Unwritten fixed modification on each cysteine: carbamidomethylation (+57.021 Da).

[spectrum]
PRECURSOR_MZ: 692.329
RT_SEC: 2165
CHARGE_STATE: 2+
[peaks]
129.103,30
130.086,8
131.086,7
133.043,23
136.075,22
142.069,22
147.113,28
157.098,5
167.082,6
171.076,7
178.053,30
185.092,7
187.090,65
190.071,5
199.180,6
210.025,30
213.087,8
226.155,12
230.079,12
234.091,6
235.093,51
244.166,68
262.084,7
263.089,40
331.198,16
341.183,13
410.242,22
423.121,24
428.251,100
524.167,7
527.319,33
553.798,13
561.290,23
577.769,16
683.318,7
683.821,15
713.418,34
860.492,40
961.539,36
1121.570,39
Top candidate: MMCTFSVVPSPK
P(correct): 99%
PTMs: only the fixed ones | Calculated monoisotopic mass: 1382.6397 Da | Organism: Dictyostelium discoideum | Neutral mass: 1382.643 Da | Order not shown by the fragments: S6-V7
Peaks accounted for:
ion	m/z
y1-H2O	129.103
y1-NH3	130.086
immonium C(cam)	133.043
y1	147.113
internal PS-CO	157.098
internal PS-H2O	167.082
internal PS	185.092
y2-H2O	226.155
internal CT-CO	234.091
a2	235.093
y2	244.166
internal CT	262.084
b2	263.089
y3	331.198
y4-H2O	410.242
b3	423.121
y4	428.251
b4	524.167
y5	527.319
y10 2+	561.290
prec-H2O 2+	683.318
prec-NH3 2+	683.821
y7	713.418
y8	860.492
y9	961.539
y10	1121.570

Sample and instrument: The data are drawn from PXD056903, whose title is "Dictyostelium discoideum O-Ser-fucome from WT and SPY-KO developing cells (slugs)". This one is from Dictyostelium discoideum. Conditions of this sample: strain: AX3; genotype: wild type; treatment: immunoprecipitation with anti-O-Ser-fucose antibody; extract: anti-FOS immunoprecipitate. The protein sample was treated with trypsin for digestion. Spectra from Q Exactive Plus, fragmentation method HCD.